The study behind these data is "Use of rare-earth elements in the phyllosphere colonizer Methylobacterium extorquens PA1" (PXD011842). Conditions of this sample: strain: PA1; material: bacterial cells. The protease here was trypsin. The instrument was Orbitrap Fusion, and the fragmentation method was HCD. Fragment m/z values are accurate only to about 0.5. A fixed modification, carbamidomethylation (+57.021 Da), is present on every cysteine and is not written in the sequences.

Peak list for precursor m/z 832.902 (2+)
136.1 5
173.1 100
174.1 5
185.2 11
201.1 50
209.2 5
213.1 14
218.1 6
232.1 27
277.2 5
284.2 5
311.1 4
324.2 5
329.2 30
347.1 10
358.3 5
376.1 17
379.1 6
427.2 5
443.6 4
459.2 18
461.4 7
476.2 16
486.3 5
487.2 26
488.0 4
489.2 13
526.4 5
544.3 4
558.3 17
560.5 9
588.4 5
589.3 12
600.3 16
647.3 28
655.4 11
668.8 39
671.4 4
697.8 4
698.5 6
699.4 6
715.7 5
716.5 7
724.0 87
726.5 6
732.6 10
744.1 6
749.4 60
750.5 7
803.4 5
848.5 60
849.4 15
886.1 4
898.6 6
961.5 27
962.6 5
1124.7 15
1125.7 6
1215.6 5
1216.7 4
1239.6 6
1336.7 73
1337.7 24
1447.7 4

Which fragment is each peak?
y2 (232.1) | y3 (347.1) | y4 (476.2) | y5 (589.3) | y6 (749.4) | y7 (848.5) | y8 (961.5) | y9 (1124.7) | y10 (1239.6) | y11 (1336.7) | y11^2 (668.8) | b2 (201.1) | b3 (329.2) | y4-NH3 (459.2) | y12-NH3 (1447.7) | y12-H2O^2 (724.0) | b3-H2O (311.1) | b8-H2O (898.6) | a2 (173.1) | Imm-Y (136.1) | y6 M+1 (750.5) | y7 M+1 (849.4) | y8 M+1 (962.6) | y9 M+1 (1125.7) | y11 M+1 (1337.7)

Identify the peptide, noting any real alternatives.
SIQPDYLVCLEDGR
Estimated confidence: 99%
Also possible: none

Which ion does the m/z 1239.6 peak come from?
The identity of the m/z 1239.6 peak is y10: the last 10 residues (DYLVCLEDGR), charge 1+.

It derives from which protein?
Transcriptional regulatory protein mucR (mucR, A0A2N9AZ28), residues 80 to 93; number of other genes with the same peptide: 2.

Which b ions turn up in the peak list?
b2 and b3.

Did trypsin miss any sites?
No missed cleavages.